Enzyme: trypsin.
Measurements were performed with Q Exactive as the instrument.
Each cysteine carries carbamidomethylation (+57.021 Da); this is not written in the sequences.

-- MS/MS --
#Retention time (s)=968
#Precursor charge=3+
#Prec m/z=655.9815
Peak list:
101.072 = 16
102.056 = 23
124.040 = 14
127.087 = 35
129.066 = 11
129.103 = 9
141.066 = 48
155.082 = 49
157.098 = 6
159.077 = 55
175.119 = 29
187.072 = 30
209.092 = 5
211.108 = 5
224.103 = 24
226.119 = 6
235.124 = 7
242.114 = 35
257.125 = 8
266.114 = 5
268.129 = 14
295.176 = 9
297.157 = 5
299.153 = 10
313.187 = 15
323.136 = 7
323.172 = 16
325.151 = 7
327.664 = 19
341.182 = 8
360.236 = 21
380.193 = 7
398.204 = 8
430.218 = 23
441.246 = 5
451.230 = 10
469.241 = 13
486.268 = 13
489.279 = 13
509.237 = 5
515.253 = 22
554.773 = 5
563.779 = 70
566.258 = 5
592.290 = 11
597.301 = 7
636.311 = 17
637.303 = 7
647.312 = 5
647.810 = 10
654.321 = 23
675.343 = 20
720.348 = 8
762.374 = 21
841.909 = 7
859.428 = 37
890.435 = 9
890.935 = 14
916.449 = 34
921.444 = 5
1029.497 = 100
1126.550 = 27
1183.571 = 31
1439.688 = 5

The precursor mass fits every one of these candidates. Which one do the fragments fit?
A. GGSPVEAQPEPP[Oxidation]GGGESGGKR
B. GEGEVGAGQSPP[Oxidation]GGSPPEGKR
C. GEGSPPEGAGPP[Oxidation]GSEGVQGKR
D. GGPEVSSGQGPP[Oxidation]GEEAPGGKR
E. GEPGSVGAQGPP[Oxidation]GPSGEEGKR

Best fit: E

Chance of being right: 0.90
Annotated peaks: 101.072 -> Imm-Q, 102.056 -> Imm-E, 127.087 -> internal-PG-CO, 129.066 -> internal-GA, 129.103 -> internal-VG-CO, 155.082 -> internal-PG, 157.098 -> internal-VG, 159.077 -> a2, 175.119 -> y1, 187.072 -> b2, 211.108 -> internal-PP[Oxidation], 224.103 -> internal-PGS-H2O, 242.114 -> internal-PGS, 257.125 -> internal-GAQ, 266.114 -> b3-H2O, 268.129 -> internal-GPP[Oxidation], 323.136 -> b4-H2O, 325.151 -> internal-GPP[Oxidation]G, 341.182 -> internal-PGSV, 360.236 -> y3, 398.204 -> internal-PGSVG, 430.218 -> y8++, 469.241 -> internal-PGSVGA, 489.279 -> y4, 509.237 -> b6-H2O, 515.253 -> y10++, 554.773 -> y11-H2O++, 563.779 -> y11++, 566.258 -> b7-H2O, 592.290 -> y12++, 647.312 -> y13-H2O++, 647.810 -> y13-NH3++, 675.343 -> y6, 720.348 -> y15++, 762.374 -> y7, 841.909 -> y18++, 859.428 -> y8, 890.435 -> y19++, 890.935 -> y19++ isotope, 916.449 -> y9, 1029.497 -> y10, 1126.550 -> y11, 1183.571 -> y12, 1439.688 -> y15